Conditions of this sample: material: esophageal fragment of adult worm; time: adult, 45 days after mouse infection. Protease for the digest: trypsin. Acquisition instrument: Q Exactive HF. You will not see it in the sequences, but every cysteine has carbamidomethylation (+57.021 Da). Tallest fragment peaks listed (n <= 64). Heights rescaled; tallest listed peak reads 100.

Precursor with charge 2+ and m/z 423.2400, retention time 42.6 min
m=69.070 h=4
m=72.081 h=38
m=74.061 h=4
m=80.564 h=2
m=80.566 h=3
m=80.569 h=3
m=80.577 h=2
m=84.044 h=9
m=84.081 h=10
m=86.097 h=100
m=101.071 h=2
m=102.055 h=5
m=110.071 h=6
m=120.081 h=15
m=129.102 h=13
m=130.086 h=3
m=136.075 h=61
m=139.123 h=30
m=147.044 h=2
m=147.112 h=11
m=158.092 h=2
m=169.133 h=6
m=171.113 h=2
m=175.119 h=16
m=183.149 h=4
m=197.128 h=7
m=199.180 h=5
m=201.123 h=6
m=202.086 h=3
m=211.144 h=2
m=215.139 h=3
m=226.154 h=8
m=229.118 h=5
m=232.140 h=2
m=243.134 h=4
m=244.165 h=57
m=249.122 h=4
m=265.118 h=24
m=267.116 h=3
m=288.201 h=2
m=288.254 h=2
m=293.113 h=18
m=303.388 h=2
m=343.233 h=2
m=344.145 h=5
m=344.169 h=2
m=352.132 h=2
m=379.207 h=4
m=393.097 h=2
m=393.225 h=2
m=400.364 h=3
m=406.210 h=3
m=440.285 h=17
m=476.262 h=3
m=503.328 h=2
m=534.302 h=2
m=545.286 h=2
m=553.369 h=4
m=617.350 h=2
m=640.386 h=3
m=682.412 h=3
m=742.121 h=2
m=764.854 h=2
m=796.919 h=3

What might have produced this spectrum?
1) YEIPVPK [0.99]

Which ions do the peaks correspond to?
y1 at 147.112, y2 at 244.165, y3 at 343.233, y4 at 440.285, y5 at 553.369, y6 at 682.412, b2 at 293.113, y1-H2O at 129.102, y1-NH3 at 130.086, y2-H2O at 226.154, a2 at 265.118, PV-CO internal at 169.133, IP-CO internal at 183.149, PV internal at 197.128, IP internal at 211.144, EI-CO internal at 215.139, EI internal at 243.134, imm. V at 72.081, imm. E-H2O at 84.044, imm. K-NH3 at 84.081, imm. L/I at 86.097, imm. E at 102.055, imm. Y at 136.075

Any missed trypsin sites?
Missed cleavages: none.

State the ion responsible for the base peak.
The identity of the m/z 86.097 peak is imm. L/I: the immonium ion of leucine or isoleucine.